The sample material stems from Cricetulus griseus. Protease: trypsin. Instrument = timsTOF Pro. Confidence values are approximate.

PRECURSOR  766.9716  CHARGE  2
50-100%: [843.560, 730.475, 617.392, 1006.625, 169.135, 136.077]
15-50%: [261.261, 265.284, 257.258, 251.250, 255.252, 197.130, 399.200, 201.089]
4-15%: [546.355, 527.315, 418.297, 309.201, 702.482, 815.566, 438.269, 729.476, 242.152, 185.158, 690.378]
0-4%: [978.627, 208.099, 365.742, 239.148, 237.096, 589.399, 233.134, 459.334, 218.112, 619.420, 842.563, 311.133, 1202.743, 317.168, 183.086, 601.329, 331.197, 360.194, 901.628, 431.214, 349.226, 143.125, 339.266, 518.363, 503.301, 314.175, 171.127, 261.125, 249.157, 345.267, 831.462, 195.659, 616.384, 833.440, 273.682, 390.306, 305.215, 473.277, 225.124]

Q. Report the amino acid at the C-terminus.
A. Alanine (A).

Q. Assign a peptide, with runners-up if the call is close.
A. [+304.2071]-LQALIYPVLQA
Match confidence: very high, 99%

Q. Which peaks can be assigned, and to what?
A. 136.077 Y immonium, 201.089 y_2-NH3+, 218.112 y_2+, 261.125 YP internal, 305.215 tag ion, 331.197 y_3+, 390.306 a_1+, 418.297 b_1+, 438.269 PVLQ internal, 473.277 IYPV internal, 518.363 a_2+, 527.315 y_5+, 546.355 b_2+, 589.399 a_3+, 617.392 b_3+, 690.378 y_6+, 702.482 a_4+, 730.475 b_4+, 815.566 a_5+, 843.560 b_5+, 978.627 a_6+, 1006.625 b_6+, 1202.743 b_8+

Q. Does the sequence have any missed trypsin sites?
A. No missed cleavages.

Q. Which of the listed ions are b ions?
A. b1, b2, b3, b4, b5, b6 and b8.

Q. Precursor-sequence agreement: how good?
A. theoretical_mz=766.9722; error=-0.8 ppm.

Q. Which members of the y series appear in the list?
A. y2, y3, y5 and y6.